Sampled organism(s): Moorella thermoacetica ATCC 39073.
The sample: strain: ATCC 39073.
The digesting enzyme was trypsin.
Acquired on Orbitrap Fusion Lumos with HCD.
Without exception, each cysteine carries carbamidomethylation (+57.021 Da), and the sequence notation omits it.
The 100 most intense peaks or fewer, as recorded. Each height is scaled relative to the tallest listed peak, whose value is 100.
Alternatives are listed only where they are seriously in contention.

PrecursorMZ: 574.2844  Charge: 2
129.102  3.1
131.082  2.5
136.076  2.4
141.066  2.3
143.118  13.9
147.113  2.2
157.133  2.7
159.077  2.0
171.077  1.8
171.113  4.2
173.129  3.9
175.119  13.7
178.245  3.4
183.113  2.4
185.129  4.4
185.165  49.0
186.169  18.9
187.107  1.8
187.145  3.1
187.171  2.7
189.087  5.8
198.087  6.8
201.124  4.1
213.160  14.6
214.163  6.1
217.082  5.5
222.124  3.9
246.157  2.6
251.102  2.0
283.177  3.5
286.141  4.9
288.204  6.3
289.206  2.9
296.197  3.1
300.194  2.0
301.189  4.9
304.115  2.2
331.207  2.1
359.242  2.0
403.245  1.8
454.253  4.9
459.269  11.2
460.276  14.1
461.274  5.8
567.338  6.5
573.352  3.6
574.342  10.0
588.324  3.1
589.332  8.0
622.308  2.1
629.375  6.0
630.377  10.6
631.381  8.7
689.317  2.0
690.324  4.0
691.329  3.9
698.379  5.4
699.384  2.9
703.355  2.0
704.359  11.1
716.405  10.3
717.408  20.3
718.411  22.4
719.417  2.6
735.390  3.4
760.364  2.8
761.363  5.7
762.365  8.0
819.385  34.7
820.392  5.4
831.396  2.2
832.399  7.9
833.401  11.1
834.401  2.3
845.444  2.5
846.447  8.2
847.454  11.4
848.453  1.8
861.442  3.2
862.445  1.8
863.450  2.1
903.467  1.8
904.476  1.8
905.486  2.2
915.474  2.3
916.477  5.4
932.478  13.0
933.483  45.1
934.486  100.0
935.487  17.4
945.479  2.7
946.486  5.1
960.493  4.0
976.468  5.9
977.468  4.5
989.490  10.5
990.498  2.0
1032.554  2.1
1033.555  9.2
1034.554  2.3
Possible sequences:
  GTGIDDETLAR | 0.99
Mass error: +2.2 ppm | Intensity explained: 15% | Bonds covered: 8 of 10 | Neutral mass: 1146.554 Da | Residues the ladder does not order: G1-T2, E7-T8
Annotation: y1 175.119, y2 246.157, y3 359.242, y5 589.332, y6 704.359, y7 819.385, y8 932.478, y9 989.490, b2 159.077, b2-H2O 141.066, b3-H2O 198.087, a2 131.082, y7 M+1 820.392, y9 M+1 990.498
Probable second peptide in the scan: LVSESGIGAGVR, 2+, precursor 572.82. Ions: b2 213.160, b3 300.194, y3 331.207, y5 459.269, y7 629.375, y8 716.405, y9 845.444